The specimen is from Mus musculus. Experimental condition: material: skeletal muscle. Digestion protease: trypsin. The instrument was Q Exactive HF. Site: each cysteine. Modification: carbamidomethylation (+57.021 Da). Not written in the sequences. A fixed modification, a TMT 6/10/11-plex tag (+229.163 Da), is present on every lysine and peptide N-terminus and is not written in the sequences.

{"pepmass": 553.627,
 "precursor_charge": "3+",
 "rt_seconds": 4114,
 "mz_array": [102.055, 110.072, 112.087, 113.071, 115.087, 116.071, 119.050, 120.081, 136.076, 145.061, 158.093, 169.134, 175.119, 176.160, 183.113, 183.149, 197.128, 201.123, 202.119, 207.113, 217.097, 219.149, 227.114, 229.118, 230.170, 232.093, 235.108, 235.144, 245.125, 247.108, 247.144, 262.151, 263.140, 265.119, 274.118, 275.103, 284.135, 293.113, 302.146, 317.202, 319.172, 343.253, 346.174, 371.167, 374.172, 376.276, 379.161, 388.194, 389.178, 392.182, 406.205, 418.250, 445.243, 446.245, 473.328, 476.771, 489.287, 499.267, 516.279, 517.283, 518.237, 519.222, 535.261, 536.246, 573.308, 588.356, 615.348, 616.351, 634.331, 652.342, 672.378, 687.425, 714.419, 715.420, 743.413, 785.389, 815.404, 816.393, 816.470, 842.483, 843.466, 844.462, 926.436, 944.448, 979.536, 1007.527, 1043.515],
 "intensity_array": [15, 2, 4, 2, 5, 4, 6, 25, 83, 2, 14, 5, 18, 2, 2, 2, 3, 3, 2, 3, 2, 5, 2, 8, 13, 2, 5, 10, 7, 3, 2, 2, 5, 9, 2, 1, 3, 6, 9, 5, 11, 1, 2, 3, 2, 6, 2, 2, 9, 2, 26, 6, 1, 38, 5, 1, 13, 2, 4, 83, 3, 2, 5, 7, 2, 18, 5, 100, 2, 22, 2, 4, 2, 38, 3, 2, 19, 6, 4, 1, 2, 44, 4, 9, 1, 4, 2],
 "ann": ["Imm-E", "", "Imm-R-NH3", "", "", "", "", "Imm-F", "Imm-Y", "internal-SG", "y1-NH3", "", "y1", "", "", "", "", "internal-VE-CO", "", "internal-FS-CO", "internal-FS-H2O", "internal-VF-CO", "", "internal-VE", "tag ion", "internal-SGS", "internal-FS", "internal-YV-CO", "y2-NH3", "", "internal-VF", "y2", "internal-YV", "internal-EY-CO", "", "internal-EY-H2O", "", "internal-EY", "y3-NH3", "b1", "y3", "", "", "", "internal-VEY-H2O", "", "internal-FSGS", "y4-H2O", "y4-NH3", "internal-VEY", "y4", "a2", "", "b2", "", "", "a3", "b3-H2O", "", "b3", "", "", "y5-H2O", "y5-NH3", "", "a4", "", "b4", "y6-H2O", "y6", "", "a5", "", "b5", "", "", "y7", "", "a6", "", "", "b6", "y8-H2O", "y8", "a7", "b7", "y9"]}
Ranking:
* SEAVVEYVFSGSR (0.99)
Chemical formula: C71[13C]4H116N17[15N]O24
Share of listed intensity explained: 88%
Cleavages seen: 11 of 12
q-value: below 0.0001
Protein match: Staphylococcal nuclease domain-containing protein 1 (Snd1, Q78PY7)
Organism: Mus musculus
Order not shown by the fragments: V8-F9